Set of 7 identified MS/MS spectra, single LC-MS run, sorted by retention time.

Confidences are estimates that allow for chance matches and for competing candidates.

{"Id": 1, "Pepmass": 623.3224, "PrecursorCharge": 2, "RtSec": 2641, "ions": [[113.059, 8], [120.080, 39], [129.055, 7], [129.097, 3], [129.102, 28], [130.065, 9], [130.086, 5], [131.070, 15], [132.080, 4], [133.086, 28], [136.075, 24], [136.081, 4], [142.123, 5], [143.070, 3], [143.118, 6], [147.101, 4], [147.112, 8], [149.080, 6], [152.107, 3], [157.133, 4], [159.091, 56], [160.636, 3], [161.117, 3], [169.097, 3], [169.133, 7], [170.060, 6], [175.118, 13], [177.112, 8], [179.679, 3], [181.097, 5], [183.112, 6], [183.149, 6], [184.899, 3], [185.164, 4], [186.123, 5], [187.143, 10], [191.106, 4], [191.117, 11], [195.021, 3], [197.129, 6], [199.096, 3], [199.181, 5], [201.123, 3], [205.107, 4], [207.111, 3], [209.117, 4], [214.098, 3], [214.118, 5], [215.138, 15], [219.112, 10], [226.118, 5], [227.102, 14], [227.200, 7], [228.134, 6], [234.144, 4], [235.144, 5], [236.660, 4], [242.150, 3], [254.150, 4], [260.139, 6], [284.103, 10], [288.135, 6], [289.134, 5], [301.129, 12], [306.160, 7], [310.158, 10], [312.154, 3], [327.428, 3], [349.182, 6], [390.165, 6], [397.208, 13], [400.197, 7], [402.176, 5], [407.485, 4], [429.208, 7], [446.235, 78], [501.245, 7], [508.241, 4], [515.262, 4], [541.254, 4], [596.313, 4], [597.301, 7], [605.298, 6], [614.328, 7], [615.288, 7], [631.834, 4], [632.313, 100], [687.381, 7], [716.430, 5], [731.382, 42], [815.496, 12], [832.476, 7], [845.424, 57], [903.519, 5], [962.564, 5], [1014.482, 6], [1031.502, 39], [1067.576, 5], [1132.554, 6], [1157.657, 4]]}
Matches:
- LTWNVWPSSR, probability 0.99
Formula: C58H84N16O15; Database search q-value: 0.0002
Ions assigned: y5 at 632.313, y4 at 446.235, y7 at 845.424, imm(W) at 159.091, y6 at 731.382, y8 at 1031.502, b2 at 215.138, y1 at 175.118, internal WN at 301.129, a2 at 187.143, y5-NH3 at 615.288, b5 at 614.328, y4-NH3 at 429.208, internal TWNV at 501.245, b5-NH3 at 597.301, internal WNV at 400.197, y8-NH3 at 1014.482, internal TW at 288.135, internal TW-CO at 260.139, b2-H2O at 197.129, y3 at 349.182, y9 at 1132.554, internal TWN at 402.176, internal NV-CO at 186.123, internal NV at 214.118, b4 at 515.262, b5-H2O at 596.313

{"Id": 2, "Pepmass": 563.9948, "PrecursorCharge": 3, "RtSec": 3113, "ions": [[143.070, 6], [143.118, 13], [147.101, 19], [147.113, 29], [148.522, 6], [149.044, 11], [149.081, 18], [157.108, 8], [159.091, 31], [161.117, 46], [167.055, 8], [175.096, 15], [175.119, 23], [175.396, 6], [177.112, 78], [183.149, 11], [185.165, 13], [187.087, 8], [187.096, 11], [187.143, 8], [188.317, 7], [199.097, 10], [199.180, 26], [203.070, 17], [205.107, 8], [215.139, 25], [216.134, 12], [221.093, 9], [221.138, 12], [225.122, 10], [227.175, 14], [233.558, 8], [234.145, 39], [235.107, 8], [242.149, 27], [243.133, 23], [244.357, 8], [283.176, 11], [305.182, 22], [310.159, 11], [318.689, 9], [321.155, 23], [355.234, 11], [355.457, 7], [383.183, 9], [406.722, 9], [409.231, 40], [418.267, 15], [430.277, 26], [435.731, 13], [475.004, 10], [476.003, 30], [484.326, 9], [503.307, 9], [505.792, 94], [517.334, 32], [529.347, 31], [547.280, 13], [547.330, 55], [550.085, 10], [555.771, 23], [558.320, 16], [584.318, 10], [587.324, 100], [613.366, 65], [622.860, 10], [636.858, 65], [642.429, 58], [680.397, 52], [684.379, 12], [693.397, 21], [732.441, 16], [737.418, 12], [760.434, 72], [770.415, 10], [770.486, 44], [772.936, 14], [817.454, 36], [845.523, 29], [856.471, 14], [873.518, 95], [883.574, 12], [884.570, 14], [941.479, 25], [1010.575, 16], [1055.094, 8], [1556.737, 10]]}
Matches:
- RLTIEFLHYVIASK, probability 0.99
Formula: C80H128N20O20; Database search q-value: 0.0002
Ions assigned: b9^2 at 587.324, b7 at 873.518, b8^2 at 505.792, b6 at 760.434, b5 at 613.366, b10^2 at 636.858, y6 at 680.397, y7^2 at 409.231, y2 at 234.145, y7 at 817.454, y5 at 517.334, a7 at 845.523, y1 at 147.113, internal LT at 215.139, internal IE at 243.133, y3 at 305.182, b11^2 at 693.397, a6 at 732.441, b8 at 1010.575, parent-NH3^3 at 558.320, y4 at 418.267, y2-H2O at 216.134, internal IE-H2O at 225.122, b4 at 484.326, internal LT-CO at 187.143

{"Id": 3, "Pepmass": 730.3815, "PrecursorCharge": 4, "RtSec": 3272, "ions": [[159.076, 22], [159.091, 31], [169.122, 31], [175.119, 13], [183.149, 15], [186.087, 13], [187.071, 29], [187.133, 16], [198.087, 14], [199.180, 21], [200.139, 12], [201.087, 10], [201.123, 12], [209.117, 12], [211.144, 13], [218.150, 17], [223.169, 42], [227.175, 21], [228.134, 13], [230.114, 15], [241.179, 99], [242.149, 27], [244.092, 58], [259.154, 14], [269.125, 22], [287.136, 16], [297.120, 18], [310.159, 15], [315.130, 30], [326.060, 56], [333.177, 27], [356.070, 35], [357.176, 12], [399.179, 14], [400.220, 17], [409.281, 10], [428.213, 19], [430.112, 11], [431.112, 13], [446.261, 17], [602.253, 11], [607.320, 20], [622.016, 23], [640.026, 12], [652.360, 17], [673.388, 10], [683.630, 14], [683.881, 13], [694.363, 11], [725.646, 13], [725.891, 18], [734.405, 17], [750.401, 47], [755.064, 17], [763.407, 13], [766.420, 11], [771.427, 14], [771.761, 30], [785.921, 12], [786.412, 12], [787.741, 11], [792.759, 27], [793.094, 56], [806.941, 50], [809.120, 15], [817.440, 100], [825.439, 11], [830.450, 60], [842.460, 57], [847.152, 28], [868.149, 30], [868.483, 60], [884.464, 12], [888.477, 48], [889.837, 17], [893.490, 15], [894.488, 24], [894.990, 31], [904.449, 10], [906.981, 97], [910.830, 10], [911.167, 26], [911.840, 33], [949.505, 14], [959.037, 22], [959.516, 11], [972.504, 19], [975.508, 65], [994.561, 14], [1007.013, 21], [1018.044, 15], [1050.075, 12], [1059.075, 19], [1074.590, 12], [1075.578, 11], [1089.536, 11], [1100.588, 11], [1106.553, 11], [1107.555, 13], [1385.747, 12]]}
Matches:
- AGLGEGGAGKERGVFLLAEMSASGNLIDAK, probability 0.90
Formula: C125H208N36O42S; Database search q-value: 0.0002
Ions assigned: y8 at 817.440, b19^2 at 906.981, y10 at 975.508, internal GEG at 244.092, b18^2 at 842.460, y23^3 at 793.094, b17^2 at 806.941, y9 at 888.477, b16^2 at 750.401, internal EGGA at 315.130, b3 at 242.149, y3 at 333.177, b21-H2O^2 at 1007.013, b5 at 428.213, b20^2 at 972.504, y4 at 446.261, y8-H2O^2 at 400.220, y2 at 218.150, internal GGA at 186.087, y11 M+1 at 1107.555, internal GLG at 228.134, y2-NH3 at 201.123, internal GLGE at 357.176, y2-H2O at 200.139, y11 at 1106.553, y6 at 673.388

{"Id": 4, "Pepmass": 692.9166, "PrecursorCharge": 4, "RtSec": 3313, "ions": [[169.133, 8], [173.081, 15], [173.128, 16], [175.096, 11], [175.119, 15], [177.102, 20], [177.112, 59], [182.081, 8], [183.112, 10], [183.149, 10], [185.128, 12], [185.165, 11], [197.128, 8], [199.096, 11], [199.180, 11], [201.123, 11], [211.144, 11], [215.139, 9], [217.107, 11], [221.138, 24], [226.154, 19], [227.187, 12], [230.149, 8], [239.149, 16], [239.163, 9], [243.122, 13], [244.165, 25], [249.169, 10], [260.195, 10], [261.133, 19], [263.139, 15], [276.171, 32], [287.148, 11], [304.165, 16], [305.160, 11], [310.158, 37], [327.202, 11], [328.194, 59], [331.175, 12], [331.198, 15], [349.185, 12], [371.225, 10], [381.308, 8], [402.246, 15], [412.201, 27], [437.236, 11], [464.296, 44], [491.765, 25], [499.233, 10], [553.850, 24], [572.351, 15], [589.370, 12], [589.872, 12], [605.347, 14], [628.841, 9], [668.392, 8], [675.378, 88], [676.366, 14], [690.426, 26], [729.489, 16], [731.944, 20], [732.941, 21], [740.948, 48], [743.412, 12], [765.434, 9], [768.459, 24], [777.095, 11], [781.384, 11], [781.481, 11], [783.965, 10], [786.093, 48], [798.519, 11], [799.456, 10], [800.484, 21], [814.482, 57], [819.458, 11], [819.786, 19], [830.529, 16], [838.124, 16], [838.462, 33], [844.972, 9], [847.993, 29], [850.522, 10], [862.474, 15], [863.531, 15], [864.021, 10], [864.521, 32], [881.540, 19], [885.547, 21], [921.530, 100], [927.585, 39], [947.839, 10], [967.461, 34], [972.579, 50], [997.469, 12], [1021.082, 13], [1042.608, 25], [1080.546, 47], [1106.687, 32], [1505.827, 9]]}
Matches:
- LIRQVATRLGISATFVDPTKLDLIK, probability 0.90
Formula: C126H218N34O35; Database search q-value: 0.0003
Ions assigned: b17^2 at 921.530, b15^2 at 814.482, b14^2 at 740.948, y8^2 at 464.296, y8 at 927.585, b13^2 at 690.426, y9 at 1042.608, b14-H2O^2 at 731.944, y7 at 830.529, y6 at 729.489, internal PTK at 327.202, a2 at 199.180, b16^2 at 864.021, b22^3 at 799.456, y2 at 260.195, internal LGIS at 371.225, y14-H2O^2 at 765.434, internal PTKLDL at 668.392

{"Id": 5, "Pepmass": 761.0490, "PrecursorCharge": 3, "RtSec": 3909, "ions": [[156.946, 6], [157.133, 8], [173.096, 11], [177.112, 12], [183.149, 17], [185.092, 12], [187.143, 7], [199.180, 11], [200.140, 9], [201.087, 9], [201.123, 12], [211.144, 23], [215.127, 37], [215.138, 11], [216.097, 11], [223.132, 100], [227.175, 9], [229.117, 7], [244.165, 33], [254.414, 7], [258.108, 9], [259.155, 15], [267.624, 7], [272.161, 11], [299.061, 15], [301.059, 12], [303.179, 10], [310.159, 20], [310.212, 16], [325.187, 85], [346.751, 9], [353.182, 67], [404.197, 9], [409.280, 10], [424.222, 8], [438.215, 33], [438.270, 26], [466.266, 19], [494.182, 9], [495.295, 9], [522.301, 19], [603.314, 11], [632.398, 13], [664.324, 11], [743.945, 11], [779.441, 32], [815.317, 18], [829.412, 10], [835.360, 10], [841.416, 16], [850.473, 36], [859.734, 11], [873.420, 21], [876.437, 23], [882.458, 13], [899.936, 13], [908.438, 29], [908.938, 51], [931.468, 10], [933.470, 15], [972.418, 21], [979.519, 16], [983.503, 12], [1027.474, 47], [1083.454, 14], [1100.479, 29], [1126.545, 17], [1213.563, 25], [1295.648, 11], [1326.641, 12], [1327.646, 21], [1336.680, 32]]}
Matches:
- [Gln->pyro-Glu]-QGALIASAM[Oxidation]ILIQHTDQSC[Carbamidomethyl]PK, probability 0.99
Formula: C97H161N27O32S2; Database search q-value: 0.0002
Ions assigned: a4 at 325.187, b4 at 353.182, y16^2 M+1 at 908.938, y2 at 244.165, y16^2 at 908.438, y9 at 1100.479, a5 at 438.270, y10 at 1213.563, y16-CH4SO^2 at 876.437, y8 at 972.418, b5 at 466.266, y9-NH3 at 1083.454, y11 at 1326.641, internal IAS at 272.161, y7 at 835.360, y14^2 at 829.412, y3 at 404.197

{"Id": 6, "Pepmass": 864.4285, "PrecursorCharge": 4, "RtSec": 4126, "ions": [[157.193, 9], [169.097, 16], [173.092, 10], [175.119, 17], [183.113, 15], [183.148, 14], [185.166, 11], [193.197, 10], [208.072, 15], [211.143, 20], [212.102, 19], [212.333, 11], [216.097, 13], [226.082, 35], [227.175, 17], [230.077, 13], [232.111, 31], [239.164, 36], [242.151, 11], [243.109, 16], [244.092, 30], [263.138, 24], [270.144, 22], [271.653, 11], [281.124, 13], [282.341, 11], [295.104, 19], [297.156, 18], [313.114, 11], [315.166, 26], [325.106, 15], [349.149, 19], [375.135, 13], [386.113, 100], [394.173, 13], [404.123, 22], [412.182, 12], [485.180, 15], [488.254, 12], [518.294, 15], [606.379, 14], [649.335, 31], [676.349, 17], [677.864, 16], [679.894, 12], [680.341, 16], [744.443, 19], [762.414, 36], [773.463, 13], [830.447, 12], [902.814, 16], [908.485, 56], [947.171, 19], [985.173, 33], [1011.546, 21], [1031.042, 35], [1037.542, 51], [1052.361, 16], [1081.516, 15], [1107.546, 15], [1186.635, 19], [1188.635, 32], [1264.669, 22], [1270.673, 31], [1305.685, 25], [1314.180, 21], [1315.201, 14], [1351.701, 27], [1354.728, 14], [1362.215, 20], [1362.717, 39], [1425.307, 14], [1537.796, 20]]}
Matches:
- ENC[Carbamidomethyl]VDNPSYIEIRDVLSVSNLQFLMENKK, probability 0.90
Formula: C149H240N40O50S2; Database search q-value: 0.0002
Ions assigned: b3-H2O at 386.113, y23^3 at 908.485, y8 at 1037.542, y23^2 M+1 at 1362.717, y6 at 762.414, b2-H2O at 226.082, y20^2 at 1188.635, y5 at 649.335, b2 at 244.092, y11 at 1351.701, internal SNL at 315.166, y10 at 1264.669, b3 at 404.123, y13 at 1537.796, y23^2 at 1362.215, internal SNL-H2O at 297.156, y11^2 at 676.349, b4-H2O at 485.180, y4 at 518.294, a2 at 216.097

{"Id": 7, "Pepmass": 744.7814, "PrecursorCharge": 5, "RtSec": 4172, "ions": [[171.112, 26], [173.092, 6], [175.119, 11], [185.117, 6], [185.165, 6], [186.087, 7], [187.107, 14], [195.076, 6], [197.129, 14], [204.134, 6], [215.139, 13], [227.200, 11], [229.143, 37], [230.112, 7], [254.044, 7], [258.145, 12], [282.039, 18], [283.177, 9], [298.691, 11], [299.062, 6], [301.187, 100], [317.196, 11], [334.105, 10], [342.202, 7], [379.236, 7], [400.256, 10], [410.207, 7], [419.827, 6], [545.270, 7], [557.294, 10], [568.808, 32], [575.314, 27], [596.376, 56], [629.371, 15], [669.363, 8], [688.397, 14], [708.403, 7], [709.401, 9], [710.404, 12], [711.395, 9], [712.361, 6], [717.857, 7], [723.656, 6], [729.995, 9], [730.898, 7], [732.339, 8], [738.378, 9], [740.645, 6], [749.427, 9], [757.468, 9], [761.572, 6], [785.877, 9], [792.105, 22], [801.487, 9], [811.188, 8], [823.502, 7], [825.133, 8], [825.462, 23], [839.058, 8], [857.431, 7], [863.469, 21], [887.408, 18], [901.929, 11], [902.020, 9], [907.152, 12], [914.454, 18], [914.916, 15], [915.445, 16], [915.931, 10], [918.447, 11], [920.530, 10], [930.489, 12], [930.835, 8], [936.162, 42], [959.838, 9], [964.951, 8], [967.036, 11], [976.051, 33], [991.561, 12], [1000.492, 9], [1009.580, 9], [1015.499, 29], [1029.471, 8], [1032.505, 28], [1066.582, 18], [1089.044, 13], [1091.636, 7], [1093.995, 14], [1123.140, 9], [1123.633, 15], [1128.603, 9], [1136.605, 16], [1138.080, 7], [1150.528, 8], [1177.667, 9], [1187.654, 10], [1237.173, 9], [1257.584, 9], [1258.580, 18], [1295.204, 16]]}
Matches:
- EEPWSKHYKMYSYVTQELVDVVNANLPVVPGK, probability 0.90
Formula: C171H259N41O50S; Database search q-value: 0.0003
Ions assigned: y3 at 301.187, y6 at 596.376, b14^2 at 914.916, y2-NH3 at 187.107, b17^2 at 1093.995, y10-NH3 at 991.561, y6^2 at 298.691, y4 at 400.256, y3-H2O at 283.177, b20^2 at 1257.584, b16^2 at 1029.471, b18^2 at 1150.528, y8 at 823.502, internal ELV at 342.202, y2 at 204.134
Apparently also in the isolation window: VASMDVELTVEERNLLSVAYKNVIGAR, charge 4, m/z 744.90; its peaks: b2 at 171.112, y1 at 175.119, b3 at 258.145, y6 at 629.371, y7 at 757.468, y8 at 920.530, y11 at 1177.667

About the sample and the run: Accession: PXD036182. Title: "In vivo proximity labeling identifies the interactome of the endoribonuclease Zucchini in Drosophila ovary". The biological material was derived from Drosophila melanogaster. The sample: material: ovary; extract: streptavidin-enriched biotinylated peptides. Enzyme used for proteolysis: trypsin. The instrument in this experiment was Orbitrap Eclipse; ions were fragmented by HCD.